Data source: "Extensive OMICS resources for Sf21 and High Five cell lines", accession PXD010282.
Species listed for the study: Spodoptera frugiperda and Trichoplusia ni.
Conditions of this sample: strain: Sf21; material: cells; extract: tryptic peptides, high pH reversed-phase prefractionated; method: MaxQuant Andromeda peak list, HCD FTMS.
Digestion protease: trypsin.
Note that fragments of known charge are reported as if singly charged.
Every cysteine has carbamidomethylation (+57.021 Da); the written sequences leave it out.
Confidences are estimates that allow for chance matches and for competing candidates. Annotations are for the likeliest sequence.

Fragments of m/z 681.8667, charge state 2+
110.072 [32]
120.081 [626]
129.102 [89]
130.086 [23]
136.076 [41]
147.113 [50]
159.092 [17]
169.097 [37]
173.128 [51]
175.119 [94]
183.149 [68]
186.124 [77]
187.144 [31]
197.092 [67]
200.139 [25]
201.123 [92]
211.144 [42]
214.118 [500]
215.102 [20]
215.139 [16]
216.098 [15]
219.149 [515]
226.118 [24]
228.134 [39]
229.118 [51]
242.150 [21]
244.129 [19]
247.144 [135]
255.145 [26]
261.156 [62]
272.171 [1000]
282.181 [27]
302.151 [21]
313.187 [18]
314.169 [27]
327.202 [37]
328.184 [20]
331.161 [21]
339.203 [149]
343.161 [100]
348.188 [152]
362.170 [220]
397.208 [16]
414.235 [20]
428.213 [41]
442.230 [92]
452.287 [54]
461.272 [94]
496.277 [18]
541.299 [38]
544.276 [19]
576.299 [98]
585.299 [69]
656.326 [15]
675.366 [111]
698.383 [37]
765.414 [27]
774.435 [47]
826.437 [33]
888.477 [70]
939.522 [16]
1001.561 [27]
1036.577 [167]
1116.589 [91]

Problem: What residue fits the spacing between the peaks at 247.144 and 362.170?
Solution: Delta = 115.026; match: aspartate (D) (residue mass 115.027).

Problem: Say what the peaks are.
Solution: 147.113 = y1 +K, 261.156 = y2 +N, 348.188 = y3 +S, 461.272 = y4 +I, 576.299 = y5 +D, 675.366 = y6 +V, 774.435 = y7 +V, 888.477 = y8 +N, 1001.561 = y9 +L, 1116.589 = y10 +D, 247.144 = b2 +FV, 362.170 = b3 +D, 129.102 = y1-H2O, 130.086 = y1-NH3, 244.129 = y2-NH3, 331.161 = y3-NH3, 219.149 = a2, 173.128 = int. IS-CO, 186.124 = int. NV-CO, 200.139 = int. LN-CO, 201.123 = int. IS, 214.118 = int. NV, 215.102 = int. VD, 228.134 = int. LN, 229.118 = int. DL, 313.187 = int. NVV, 314.169 = int. VVD, 327.202 = int. LNV, 328.184 = int. VDL, 343.161 = int. DLN, 428.213 = int. NVVD, 442.230 = int. VDLN, 120.081 = immonium F

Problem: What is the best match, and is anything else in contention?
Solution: FVDLNVVDISNK (near certain)

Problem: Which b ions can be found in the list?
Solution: b2 and b3.

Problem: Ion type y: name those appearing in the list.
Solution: y1, y2, y3, y4, y5, y6, y7, y8, y9 and y10.

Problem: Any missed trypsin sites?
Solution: It has none.